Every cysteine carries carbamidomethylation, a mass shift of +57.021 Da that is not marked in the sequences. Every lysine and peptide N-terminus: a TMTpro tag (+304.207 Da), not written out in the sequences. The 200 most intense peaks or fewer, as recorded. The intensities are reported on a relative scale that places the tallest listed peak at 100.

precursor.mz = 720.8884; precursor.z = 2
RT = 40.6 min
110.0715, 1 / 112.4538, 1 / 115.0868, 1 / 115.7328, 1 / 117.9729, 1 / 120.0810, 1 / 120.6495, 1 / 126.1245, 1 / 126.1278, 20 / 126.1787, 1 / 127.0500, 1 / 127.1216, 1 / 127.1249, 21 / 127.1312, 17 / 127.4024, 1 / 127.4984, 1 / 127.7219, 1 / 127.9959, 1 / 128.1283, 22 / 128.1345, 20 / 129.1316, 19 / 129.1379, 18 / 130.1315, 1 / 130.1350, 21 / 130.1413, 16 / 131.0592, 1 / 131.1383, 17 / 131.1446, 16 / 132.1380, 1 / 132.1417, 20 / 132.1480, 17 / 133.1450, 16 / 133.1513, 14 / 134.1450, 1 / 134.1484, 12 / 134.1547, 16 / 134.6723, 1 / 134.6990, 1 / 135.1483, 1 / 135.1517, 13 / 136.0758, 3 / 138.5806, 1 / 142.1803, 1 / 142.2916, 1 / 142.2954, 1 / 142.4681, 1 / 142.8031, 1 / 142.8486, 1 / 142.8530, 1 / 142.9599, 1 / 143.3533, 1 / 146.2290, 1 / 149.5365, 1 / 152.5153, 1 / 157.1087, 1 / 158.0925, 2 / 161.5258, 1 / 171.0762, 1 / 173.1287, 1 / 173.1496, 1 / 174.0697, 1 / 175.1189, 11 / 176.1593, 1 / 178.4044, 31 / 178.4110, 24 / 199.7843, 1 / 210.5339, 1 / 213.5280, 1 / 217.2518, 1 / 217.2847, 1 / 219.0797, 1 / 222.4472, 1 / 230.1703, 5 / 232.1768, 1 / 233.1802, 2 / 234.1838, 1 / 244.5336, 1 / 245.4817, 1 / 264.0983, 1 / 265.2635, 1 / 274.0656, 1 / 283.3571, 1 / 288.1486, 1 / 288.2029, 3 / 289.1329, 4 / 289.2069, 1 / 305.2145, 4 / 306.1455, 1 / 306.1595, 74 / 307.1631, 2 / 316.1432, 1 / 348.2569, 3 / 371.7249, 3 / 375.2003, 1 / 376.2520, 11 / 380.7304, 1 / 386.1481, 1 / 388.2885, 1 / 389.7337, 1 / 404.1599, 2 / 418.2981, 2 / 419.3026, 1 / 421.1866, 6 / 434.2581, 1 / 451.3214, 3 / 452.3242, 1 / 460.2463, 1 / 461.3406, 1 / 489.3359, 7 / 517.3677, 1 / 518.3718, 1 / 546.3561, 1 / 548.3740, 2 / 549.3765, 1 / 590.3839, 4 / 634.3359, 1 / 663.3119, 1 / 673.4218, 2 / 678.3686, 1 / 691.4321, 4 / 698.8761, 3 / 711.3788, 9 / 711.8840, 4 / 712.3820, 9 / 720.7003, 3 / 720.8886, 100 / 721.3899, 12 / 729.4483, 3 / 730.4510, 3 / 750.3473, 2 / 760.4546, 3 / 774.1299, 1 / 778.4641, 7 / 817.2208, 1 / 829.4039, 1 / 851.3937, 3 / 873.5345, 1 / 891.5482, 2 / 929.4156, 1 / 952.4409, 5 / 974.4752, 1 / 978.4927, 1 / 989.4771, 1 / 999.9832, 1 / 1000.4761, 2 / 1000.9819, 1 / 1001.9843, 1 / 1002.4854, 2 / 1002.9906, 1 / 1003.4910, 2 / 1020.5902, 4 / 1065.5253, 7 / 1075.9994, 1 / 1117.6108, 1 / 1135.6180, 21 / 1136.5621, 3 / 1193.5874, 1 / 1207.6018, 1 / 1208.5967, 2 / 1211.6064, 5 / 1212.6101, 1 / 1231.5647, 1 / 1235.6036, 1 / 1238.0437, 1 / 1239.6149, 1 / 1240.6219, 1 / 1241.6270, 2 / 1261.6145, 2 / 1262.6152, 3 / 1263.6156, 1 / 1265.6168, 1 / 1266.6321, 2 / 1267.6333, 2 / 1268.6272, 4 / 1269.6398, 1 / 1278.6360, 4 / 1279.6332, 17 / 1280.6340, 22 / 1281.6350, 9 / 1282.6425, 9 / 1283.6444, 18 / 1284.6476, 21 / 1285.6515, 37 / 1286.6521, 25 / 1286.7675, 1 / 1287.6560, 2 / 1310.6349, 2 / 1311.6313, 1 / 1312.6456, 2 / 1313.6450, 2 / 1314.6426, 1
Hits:
* ALTTSLEDMR 0.99
Modified residues: only the fixed ones | Calculated mass: 1439.7615 Da | Matched intensity: 62% | Protein's organism: Homo sapiens
Peak labels:
  175.1189 y1 +R
  306.1595 y2 +M
  421.1866 y3 +D
  663.3119 y5 +LE
  750.3473 y6 +S
  851.3937 y7 +T
  952.4409 y8 +T
  1065.5253 y9 +L
  376.2520 b1 +A
  489.3359 b2 +L
  590.3839 b3 +T
  691.4321 b4 +T
  778.4641 b5 +S
  891.5482 b6 +L
  1020.5902 b7 +E
  1135.6180 b8 +D
  157.1087 y1-H2O
  158.0925 y1-NH3
  288.1486 y2-H2O
  289.1329 y2-NH3
  404.1599 y3-NH3
  673.4218 b4-H2O
  760.4546 b5-H2O
  873.5345 b6-H2O
  1117.6108 b8-H2O
  348.2569 a1
  461.3406 a2
  720.8886 prec++
  305.2145 intact tag
  126.1245 reporter ion
  126.1278 reporter ion
  127.1216 reporter ion
  127.1249 reporter ion
  127.1312 reporter ion
  128.1283 reporter ion
  128.1345 reporter ion
  129.1316 reporter ion
  129.1379 reporter ion
  130.1315 reporter ion
  130.1350 reporter ion
  130.1413 reporter ion
  131.1383 reporter ion
  131.1446 reporter ion
  132.1380 reporter ion
  132.1417 reporter ion
  132.1480 reporter ion
  133.1450 reporter ion
  133.1513 reporter ion
  134.1450 reporter ion
  134.1484 reporter ion
  134.1547 reporter ion
  135.1483 reporter ion
  135.1517 reporter ion
  307.1631 y2 M+1
  721.3899 prec++ M+1

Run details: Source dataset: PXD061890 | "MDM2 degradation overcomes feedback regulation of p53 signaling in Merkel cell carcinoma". Organism: Homo sapiens. Digestion was done with trypsin. Fragmentation: HCD; instrument: Orbitrap Fusion Lumos.